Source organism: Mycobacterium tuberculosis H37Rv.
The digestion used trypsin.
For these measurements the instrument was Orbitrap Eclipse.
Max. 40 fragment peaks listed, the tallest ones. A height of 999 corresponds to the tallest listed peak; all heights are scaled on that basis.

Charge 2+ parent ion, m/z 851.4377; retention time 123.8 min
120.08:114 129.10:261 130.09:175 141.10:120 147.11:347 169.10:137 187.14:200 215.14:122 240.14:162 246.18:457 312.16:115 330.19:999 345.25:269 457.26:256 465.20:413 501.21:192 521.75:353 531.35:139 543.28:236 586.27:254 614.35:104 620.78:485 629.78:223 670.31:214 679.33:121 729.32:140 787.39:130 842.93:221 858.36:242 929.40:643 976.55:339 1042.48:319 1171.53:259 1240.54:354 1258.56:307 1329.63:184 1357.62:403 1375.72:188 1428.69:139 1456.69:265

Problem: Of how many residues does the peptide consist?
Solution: 15 amino acid residues.

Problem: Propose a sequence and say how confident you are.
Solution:
1. NRDDVEEALESVVVK (almost certain)

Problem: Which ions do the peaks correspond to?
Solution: 129.10 -> y1-H2O, 130.09 -> y1-NH3, 147.11 -> y1, 246.18 -> y2, 345.25 -> y3, 465.20 -> b8^2+, 501.21 -> b4, 521.75 -> b9^2+, 531.35 -> y5, 586.27 -> b10^2+, 620.78 -> b11-H2O^2+, 629.78 -> b11^2+, 670.31 -> b12-H2O^2+, 729.32 -> b6, 842.93 -> p-NH3^2+, 858.36 -> b7, 929.40 -> b8, 1042.48 -> b9, 1171.53 -> b10, 1240.54 -> b11-H2O, 1258.56 -> b11, 1329.63 -> a12, 1357.62 -> b12, 1428.69 -> a13, 1456.69 -> b13

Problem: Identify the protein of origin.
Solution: Phthiodiolone/phenolphthiodiolone dimycocerosates ketoreductase (Rv2951c, P9WIB7), residues 256 to 270.

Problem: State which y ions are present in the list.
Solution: y1, y2, y3 and y5.

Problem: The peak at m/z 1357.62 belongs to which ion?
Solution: The ion b12 accounts for m/z 1357.62: the first 12 residues (NRDDVEEALESV), charge 1+.